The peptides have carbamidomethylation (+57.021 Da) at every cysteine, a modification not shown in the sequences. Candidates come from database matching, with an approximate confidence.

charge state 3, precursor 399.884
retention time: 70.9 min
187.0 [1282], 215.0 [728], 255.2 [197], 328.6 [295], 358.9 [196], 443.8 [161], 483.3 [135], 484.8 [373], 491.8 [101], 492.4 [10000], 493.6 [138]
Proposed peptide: DVPFHVRNTL
Confidence in the match: 90%
Alternative assignments: none close
Modified residues: none
Cleavages seen: 1 of 9
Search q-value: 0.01
Source protein: Ubiquitin carboxyl-terminal hydrolase 15 (ubp15, Q9UTT1)
Position in protein: 559-568
Observed mass: 1196.630 Da
Order taken from the database: D1-V2, P3-L10
Peak identities: 492.4 -> y8^2+, 187.0 -> a2, 215.0 -> b2, 328.6 -> y8^3+

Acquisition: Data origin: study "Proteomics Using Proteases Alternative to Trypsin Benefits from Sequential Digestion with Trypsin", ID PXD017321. Organism(s): Schizosaccharomyces pombe OY26. Sample conditions: strain: oy26; material: whole cell lysate; extract: in-gel digest with AspN. Peptides were generated by digestion with Asp-N. Mass spectrometer LTQ Orbitrap Elite, fragmentation CID. Low-resolution MS/MS; allow 0.5 m/z on fragment masses.